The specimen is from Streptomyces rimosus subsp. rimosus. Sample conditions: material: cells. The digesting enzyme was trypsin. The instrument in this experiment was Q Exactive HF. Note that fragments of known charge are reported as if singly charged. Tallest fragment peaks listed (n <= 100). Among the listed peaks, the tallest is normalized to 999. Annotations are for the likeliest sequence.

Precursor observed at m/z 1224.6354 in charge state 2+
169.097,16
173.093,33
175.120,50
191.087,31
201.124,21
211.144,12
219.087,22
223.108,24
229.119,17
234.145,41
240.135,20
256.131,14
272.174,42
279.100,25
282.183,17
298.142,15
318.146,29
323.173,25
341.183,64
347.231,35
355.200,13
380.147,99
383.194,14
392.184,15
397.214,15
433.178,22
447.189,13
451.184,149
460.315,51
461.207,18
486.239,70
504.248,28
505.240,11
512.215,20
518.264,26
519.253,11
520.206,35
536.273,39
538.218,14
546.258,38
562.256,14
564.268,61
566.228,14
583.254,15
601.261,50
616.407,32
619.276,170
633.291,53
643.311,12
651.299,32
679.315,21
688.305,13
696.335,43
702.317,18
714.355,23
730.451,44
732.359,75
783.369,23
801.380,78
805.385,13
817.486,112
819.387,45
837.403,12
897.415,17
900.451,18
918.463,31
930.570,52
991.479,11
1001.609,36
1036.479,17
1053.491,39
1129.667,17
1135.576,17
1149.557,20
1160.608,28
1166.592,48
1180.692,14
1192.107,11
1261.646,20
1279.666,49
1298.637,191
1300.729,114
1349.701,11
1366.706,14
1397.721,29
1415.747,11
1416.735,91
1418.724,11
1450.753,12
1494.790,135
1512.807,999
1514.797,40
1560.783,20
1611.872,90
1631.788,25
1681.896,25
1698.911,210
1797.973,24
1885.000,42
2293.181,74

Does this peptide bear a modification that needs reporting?
No modification to report.

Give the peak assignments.
y2 +SK at 234.15, y3 +L at 347.23, y4 +L at 460.32, y6 +GV at 616.41, y7 +N at 730.45, y8 +S at 817.49, y9 +L at 930.57, y10 +A at 1001.61, y11 +Q at 1129.67, y13 +GN at 1300.73, y14 +D at 1415.75, y15 +P at 1512.81, y16 +V at 1611.87, y17 +S at 1698.91, y18 +V at 1797.97, y19 +S at 1885.00, b2 +AT at 173.09, b4 +YD at 451.18, b5 +I at 564.27, b6 +S at 651.30, b8 +VS at 837.40, b16 at 1631.79, y14-H2O at 1397.72, y15-H2O at 1494.79, y17-NH3 at 1681.90, b3-H2O at 318.15, b4-H2O at 433.18, b5-H2O at 546.26, b6-H2O at 633.29, b7-H2O at 732.36, b8-H2O at 819.39, b9-H2O at 918.46, a5 at 536.27, internal-IS at 201.12, internal-DI at 229.12, internal-YD at 279.10, internal-TYD at 380.15, internal-YDI at 392.18, internal-PDGNQ at 512.22, internal-PDGNQA at 583.25

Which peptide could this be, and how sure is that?
ATYDISVSVPDGNQALSNGVLLSK (prob. 99%)

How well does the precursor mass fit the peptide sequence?
theoretical_mz=1224.6345; error=+0.8 ppm.

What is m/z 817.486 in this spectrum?
m/z 817.486 = y8; the last 8 residues (SNGVLLSK), charge 1+.

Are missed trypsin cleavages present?
Zero missed sites.

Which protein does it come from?
Aminopeptidase N (pepN1, A0ABY3YV62), residues 174 to 197.